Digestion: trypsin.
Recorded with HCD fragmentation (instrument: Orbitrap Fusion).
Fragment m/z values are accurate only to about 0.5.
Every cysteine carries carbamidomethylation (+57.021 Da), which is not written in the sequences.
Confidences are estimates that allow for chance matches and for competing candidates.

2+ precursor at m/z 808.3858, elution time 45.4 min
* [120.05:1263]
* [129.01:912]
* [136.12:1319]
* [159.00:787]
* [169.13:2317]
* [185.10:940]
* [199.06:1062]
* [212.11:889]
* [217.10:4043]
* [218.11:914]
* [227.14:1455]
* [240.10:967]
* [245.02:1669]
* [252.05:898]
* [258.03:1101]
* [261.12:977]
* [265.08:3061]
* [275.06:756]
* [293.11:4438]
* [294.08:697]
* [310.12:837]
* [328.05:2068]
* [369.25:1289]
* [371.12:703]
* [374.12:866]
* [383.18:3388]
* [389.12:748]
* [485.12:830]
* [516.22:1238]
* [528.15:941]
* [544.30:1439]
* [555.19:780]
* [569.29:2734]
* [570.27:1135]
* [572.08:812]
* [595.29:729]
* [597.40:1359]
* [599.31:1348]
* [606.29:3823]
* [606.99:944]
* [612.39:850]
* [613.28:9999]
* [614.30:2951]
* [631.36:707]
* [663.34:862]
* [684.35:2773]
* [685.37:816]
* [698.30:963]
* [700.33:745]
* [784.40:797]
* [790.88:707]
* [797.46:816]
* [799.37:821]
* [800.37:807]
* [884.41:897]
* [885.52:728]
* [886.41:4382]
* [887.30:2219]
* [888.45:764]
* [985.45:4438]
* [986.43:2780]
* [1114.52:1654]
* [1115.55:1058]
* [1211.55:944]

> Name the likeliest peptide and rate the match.
IMEQEVSTEWPTR[+10.0083]
Reliability: 0.99

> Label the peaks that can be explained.
b5-H2O+ at 613.28 | y8+ at 985.45 | y7+ at 886.41 | a2+ at 217.10 | y3+ at 383.18 | y8+ 13C at 986.43 | y4+ at 569.29 | y7+ 13C at 887.30 | b2+ at 245.02 | y9+ at 1114.52 | b2-H2O+ at 227.14 | y4+ 13C at 570.27 | y9+ 13C at 1115.55 | y5+ at 698.30 | y1+ at 185.10 | b3+ at 374.12 | b4-NH3+ at 485.12 | imm. W at 159.00 | b5+ at 631.36

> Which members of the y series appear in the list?
y1, y3, y4, y5, y7, y8 and y9.